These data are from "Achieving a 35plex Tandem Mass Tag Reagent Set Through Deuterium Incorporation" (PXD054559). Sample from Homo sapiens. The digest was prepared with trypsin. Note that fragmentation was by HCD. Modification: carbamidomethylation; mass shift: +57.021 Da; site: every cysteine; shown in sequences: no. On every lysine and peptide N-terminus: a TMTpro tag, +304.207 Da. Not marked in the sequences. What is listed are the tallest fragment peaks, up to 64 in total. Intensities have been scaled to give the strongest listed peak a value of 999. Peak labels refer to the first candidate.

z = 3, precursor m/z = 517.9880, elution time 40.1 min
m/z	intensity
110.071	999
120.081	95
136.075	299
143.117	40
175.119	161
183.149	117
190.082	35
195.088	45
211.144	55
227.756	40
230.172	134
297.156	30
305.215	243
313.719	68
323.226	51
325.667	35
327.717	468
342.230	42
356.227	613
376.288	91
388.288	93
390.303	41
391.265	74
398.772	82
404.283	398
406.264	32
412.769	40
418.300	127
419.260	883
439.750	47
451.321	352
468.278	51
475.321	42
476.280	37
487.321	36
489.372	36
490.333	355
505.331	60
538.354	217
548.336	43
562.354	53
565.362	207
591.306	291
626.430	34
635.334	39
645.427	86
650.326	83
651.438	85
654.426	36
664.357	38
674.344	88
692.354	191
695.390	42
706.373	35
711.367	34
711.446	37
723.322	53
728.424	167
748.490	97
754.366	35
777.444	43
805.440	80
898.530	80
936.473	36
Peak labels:
ion	m/z
imm H	110.071
imm Y	136.075
int. HG	195.088
cleaved tag	305.215
b3++	327.717
b4++	356.227
a1	376.288
b1	404.283
b5++	412.769
y1	451.321
a2	489.372
y2-NH3	548.336
y2	565.362
a3	626.430
b3	654.426
b4	711.446
y3	728.424
y5	898.530
Sequences that fit:
- VLHGLYNK: high
PTMs: only the fixed ones
Chemical formula: C60[13C]14H120N14[15N]4O17
Monoisotopic mass: 1550.9430 Da
Precursor mass error: -0.5 ppm
Intensity explained: 48%
Bond coverage: 6 of 7
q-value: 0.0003
Precursor neutral mass: 1550.942 Da
Order not fixed by the main ion series: L2-H3